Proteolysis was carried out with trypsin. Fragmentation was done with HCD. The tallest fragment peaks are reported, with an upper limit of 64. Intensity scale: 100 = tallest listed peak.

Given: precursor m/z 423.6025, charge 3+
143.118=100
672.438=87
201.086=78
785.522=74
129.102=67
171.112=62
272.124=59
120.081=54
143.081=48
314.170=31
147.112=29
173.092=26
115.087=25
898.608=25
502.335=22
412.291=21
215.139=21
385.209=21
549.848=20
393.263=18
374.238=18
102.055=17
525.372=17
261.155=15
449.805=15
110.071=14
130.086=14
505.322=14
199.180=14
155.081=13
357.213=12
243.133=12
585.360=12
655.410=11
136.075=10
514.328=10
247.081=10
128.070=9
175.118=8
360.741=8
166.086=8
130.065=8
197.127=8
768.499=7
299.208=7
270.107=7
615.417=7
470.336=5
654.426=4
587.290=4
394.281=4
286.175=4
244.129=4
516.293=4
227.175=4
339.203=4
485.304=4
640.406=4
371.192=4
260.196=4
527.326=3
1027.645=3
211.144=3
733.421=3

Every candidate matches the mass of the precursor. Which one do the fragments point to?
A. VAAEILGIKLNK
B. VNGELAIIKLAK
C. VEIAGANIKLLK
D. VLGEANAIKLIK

VAAEILGIKLNK, listed as A.

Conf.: 99%
Identified fragments:
* 143.12 = a2
* 672.44 = y6
* 201.09 = AE internal
* 785.52 = y7
* 129.10 = y1-H2O
* 171.11 = b2
* 272.12 = AAE internal
* 143.08 = AA internal
* 314.17 = AEI internal
* 147.11 = y1
* 173.09 = AE-CO internal
* 115.09 = AA-CO internal
* 898.61 = y8
* 502.34 = y4
* 412.29 = LGIK internal
* 215.14 = EI-CO internal
* 385.21 = AAEI internal
* 549.85 = y10²⁺
* 393.26 = y7²⁺
* 374.24 = y3
* 102.06 = E immonium
* 261.16 = y2
* 449.81 = y8²⁺
* 130.09 = y1-NH3
* 505.32 = y9-H2O²⁺
* 199.18 = IL-CO internal
* 357.21 = y3-NH3
* 243.13 = EI internal
* 585.36 = y11²⁺
* 655.41 = y6-NH3
* 514.33 = y9²⁺
* 768.50 = y7-NH3
* 299.21 = GIK internal
* 615.42 = y5
* 244.13 = y2-NH3
* 227.18 = IL internal
* 485.30 = y4-NH3
* 371.19 = b4
* 1027.65 = y9